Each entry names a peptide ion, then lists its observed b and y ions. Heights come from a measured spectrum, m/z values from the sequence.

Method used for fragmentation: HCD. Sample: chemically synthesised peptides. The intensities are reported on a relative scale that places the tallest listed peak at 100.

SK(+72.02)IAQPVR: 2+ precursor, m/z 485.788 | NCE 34
175.119	34	y1+
274.187	5	y2+
288.155	40	b2+
371.240	23	y3+
401.239	11	b3+
442.272	2	y7++
472.277	2	b4+
499.299	10	y4+
570.336	58	y5+
683.420	100	y6+

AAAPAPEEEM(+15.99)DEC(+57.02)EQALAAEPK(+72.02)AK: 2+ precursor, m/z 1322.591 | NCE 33
143.081	5	b2+
147.113	7	y1+
214.119	8	b3+
311.171	17	b4+
418.266	8	y3+
515.319	100	y4+
644.361	21	y5+
715.398	22	y6+
786.436	32	y7+
899.520	17	y8+
970.557	11	y9+

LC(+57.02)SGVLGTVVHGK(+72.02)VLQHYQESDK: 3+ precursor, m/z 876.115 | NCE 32
147.113	84	y1+
262.140	18	y2+
349.172	62	y3+
418.175	14	b4+
478.214	44	y4+
517.244	24	b5+
590.811	3	b12++
606.273	42	y5+
687.349	5	b7+
690.869	13	b13++
723.865	21	y11++
752.376	10	y12++
769.336	100	y6+
820.905	92	y13++
860.974	3	b16++
870.439	66	y14++
887.466	23	b9+
906.395	56	y7+
919.973	19	y15++
970.497	27	y16++
999.008	47	y17++
1034.454	20	y8+
1075.065	2	b19++
1105.084	71	y19++
1133.595	8	y20++
1147.538	28	y9+
1177.111	72	y21++
1180.614	5	b12+
1246.606	8	y10+
1257.126	2	y22++
1380.730	4	b13+
1503.744	23	y12+
1640.803	10	y13+
1739.871	5	y14+